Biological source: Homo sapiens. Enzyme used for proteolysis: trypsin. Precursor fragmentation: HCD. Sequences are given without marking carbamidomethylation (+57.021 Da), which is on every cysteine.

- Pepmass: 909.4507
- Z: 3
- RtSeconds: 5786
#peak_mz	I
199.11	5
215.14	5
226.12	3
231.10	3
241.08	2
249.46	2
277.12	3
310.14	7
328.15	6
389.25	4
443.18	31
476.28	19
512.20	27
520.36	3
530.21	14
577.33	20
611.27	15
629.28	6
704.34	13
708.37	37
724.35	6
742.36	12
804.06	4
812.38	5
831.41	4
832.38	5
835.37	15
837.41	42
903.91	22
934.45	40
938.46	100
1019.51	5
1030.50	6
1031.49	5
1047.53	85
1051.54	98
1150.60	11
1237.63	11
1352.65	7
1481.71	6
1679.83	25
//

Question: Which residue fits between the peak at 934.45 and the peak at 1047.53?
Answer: Taking the difference yields 113.08, in agreement with leucine or isoleucine (L/I), residue mass 113.08.

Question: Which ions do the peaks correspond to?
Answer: 389.25 [y3 +TLR] | 476.28 [y4 +S] | 577.33 [y5 +T] | 708.37 [y6 +M] | 837.41 [y7 +E] | 938.46 [y8 +T] | 1051.54 [y9 +I] | 1150.60 [y10 +V] | 1237.63 [y11 +S] | 1352.65 [y12 +D] | 1481.71 [y13 +E] | 1679.83 [y15 +PT] | 704.34 [b6] | 835.37 [b7 +M] | 934.45 [b8 +V] | 1047.53 [b9 +I] | 831.41 [y15-H2O^2] | 226.12 [b2-NH3] | 1030.50 [b9-NH3] | 199.11 [int PT] | 215.14 [int IT] | 231.10 [int TE] | 277.12 [int FE] | 310.14 [int PTE-H2O] | 328.15 [int PTE] | 443.18 [int PTED] | 530.21 [int PTEDS] | 629.28 [int PTEDSV]

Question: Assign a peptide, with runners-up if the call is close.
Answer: NKGQFEMVIPTEDSVITEMTSTLR
How sure: 0.99